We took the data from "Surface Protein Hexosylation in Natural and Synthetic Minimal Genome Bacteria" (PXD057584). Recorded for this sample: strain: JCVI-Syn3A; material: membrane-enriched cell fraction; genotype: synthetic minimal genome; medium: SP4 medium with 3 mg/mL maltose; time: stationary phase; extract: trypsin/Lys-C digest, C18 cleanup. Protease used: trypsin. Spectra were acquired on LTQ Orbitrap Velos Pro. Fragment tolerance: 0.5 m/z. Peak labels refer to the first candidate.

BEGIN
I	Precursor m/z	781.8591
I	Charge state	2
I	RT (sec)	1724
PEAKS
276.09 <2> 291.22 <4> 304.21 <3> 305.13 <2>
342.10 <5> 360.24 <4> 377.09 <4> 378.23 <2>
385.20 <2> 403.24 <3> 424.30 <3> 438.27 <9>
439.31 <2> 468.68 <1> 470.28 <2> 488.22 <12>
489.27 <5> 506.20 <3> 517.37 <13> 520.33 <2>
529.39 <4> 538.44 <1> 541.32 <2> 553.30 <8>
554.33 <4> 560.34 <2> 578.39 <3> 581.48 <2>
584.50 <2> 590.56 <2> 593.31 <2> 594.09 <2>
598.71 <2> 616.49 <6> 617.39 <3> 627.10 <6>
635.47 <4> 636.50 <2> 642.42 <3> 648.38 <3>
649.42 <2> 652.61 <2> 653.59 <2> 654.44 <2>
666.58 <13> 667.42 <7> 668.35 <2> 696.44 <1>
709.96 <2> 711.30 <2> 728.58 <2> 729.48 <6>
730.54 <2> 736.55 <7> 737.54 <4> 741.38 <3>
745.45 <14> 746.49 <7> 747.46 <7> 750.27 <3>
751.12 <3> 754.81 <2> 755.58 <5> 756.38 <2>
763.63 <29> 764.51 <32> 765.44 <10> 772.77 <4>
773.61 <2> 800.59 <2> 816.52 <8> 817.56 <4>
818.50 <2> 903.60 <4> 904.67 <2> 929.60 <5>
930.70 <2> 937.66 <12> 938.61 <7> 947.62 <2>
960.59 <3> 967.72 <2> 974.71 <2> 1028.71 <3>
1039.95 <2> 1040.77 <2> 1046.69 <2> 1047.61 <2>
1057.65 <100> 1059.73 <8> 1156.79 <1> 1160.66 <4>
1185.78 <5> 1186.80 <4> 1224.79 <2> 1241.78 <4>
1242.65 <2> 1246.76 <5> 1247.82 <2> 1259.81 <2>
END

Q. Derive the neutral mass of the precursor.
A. First m/z − 1.00728, then × 2: 1561.704 Da.

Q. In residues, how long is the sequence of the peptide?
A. A total of 14 residues.

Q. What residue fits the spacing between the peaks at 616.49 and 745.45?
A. Gap 128.96: glutamate (E), residue mass 129.04.

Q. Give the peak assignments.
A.
304.21,y2
403.24,y3
517.37,y4
616.49,y5
745.45,y6
816.52,y7
903.60,y8
960.59,y9
1057.65,y10
529.39,y10^2
1185.78,y11
506.20,b4
947.62,b9
1160.66,b11
360.24,b3-18
488.22,b4-18
642.42,b6-18
729.48,b7-18
617.39,y5 isotope
730.54,b7-18 isotope
746.49,y6 isotope
817.56,y7 isotope
904.67,y8 isotope
1186.80,y11 isotope

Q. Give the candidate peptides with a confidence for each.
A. ETM[Oxidation]QPGSAEVNVER, firm